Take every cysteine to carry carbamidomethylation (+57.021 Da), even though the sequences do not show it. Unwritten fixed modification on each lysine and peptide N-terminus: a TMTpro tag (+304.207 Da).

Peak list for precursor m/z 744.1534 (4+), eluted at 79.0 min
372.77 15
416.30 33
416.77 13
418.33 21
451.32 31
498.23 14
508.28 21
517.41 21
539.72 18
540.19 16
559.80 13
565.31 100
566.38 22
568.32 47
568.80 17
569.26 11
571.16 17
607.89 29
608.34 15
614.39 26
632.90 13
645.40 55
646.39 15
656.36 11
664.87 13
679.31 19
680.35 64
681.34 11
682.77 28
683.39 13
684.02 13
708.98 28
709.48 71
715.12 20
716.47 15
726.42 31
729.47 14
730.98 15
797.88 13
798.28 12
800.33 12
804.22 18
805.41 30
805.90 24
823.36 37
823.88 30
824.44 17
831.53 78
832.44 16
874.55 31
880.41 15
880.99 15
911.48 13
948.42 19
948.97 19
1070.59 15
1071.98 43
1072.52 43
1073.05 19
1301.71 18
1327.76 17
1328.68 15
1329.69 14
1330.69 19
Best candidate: LVQVSPANTNPALTQGPDWN[Deamidated]GGK
How sure: fairly high
Not ruled out: none
Monoisotopic mass: 2972.5853 Da
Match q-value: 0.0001
Protein's organism: Streptomyces formicae
Measured neutral mass: 2972.584 Da
Fragment assignments:
418.33: b1
451.32: y1
508.28: y2
517.41: b2
539.72: y7++
565.31: y3
566.38: y3 13C
568.32: y8++
645.40: b3
646.39: b3 13C
680.35: y4
681.34: y4 13C
716.47: a4
726.42: b4-H2O
805.41: b13++
823.36: y13++
831.53: b5
832.44: b5 13C
880.41: y14++
948.97: b16++
1072.52: y18++

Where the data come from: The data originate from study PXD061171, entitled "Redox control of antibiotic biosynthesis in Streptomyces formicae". This sample is of Streptomyces formicae origin. Peptides were produced with trypsin as the protease. The fragmentation method was CID, and the measurements were made on Orbitrap Eclipse. Fragments were measured at unit resolution, so match them within 0.5 m/z.